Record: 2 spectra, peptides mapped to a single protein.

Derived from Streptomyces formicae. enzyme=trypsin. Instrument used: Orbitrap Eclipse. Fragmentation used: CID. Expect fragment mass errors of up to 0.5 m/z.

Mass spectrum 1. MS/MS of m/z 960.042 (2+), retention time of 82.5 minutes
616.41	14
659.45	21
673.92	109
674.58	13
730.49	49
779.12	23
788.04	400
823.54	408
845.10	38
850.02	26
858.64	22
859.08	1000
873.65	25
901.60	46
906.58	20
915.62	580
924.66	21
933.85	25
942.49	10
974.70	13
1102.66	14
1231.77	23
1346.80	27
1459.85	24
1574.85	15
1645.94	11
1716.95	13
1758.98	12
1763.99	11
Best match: (+304.21)-RVVTLTQEDLDAALA - 0.99
Fragment matches: 859.08 = b13²⁺ | 915.62 = b14²⁺ | 823.54 = b12²⁺ | 788.04 = b11²⁺ | 673.92 = b9²⁺ | 730.49 = b10²⁺ | 1346.80 = b9 | 850.02 = b13-H2O²⁺ | 873.65 = b5 | 1459.85 = b10 | 1231.77 = b8 | 659.45 = b3 | 906.58 = b14-H2O²⁺ | 1574.85 = b11 | 1102.66 = b7 | 974.70 = b6 | 1716.95 = b13 | 1645.94 = b12

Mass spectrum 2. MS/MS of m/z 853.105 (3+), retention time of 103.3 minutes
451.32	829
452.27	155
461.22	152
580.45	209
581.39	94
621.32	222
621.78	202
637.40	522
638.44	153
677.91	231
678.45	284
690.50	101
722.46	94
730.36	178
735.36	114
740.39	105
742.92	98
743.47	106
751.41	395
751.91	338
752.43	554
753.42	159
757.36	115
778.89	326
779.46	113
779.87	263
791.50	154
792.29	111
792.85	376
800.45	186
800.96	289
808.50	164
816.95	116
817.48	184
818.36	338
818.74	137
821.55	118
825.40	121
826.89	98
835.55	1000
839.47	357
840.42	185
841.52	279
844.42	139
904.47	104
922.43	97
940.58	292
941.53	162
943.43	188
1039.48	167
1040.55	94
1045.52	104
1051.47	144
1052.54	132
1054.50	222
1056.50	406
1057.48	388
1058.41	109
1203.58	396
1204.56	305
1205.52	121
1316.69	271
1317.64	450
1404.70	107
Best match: INEIDGDWLFLSTLTSDGEK(+304.21) - 0.99
Fragment matches: 451.32 = y1 | 752.43 = y4 | 637.40 = y3 | 1056.50 = b9 | 1203.58 = b10 | 751.41 = y11²⁺ | 839.47 = y5 | 1204.56 = b10 M+1 | 940.58 = y6 | 1316.69 = b11 | 677.91 = y10²⁺ | 621.32 = y9²⁺ | 580.45 = y2 | 943.43 = b8 | 800.45 = b14-H2O²⁺ | 840.42 = y5 M+1 | 1039.48 = b9-NH3 | 941.53 = y6 M+1 | 753.42 = y4 M+1 | 638.44 = y3 M+1 | 757.36 = b7 | 735.36 = y4-NH3 | 581.39 = y2 M+1 | 1040.55 = b9-NH3 M+1

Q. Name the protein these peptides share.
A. Iron(III) dicitrate transport system, periplasmic iron-binding protein FecB (KY5_3421, A0A291Q9R6).

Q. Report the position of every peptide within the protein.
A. RVVTLTQEDLDAALA (72-86), INEIDGDWLFLSTLTSDGEK (260-279).

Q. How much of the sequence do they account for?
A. Of 331 residues, they cover 35 (11%).